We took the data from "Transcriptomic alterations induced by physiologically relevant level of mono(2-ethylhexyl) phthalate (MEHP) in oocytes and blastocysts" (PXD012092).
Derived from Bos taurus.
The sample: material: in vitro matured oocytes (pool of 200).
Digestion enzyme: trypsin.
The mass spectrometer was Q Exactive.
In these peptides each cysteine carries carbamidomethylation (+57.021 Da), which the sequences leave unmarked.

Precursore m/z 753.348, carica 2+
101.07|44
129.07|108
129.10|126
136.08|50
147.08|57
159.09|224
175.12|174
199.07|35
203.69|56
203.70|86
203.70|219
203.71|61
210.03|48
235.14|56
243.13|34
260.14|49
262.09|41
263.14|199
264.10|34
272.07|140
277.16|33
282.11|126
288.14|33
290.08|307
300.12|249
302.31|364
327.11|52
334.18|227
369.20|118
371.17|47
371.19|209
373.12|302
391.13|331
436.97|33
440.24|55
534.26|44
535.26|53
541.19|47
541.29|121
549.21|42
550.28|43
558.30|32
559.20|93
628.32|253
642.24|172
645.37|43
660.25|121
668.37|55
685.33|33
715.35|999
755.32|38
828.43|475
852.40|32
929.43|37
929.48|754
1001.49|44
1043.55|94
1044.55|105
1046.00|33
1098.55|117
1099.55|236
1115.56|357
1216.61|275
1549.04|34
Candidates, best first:
  ECTWTISSTAGHR, firm
Modifications: only the fixed ones
Chemical formula: C62H96N20O22S
Share of listed intensity explained: 59%
Cleavages seen: 10 of 12
Species: Bos taurus
Neutral mass: 1504.681 Da
Fragment matches:
101.07|44 int AG-CO
129.07|108 int AG
129.10|126 none
136.08|50 none
147.08|57 none
159.09|224 W immonium
175.12|174 y1
199.07|35 none
203.69|56 none
203.70|86 none
203.70|219 none
203.71|61 none
210.03|48 none
235.14|56 none
243.13|34 none
260.14|49 int TW-CO
262.09|41 a2
263.14|199 none
264.10|34 none
272.07|140 b2-H2O
277.16|33 none
282.11|126 none
288.14|33 int TW
290.08|307 b2
300.12|249 none
302.31|364 none
327.11|52 none
334.18|227 none
369.20|118 y3
371.17|47 none
371.19|209 none
373.12|302 b3-H2O
391.13|331 b3
436.97|33 none
440.24|55 y4
534.26|44 none
535.26|53 none
541.19|47 none
541.29|121 y5
549.21|42 int CTWT
550.28|43 none
558.30|32 none
559.20|93 b4-H2O
628.32|253 y6
642.24|172 none
645.37|43 none
660.25|121 b5-H2O
668.37|55 none
685.33|33 none
715.35|999 y7
755.32|38 none
828.43|475 y8
852.40|32 none
929.43|37 none
929.48|754 y9
1001.49|44 none
1043.55|94 none
1044.55|105 none
1046.00|33 none
1098.55|117 none
1099.55|236 none
1115.56|357 y10
1216.61|275 y11
1549.04|34 none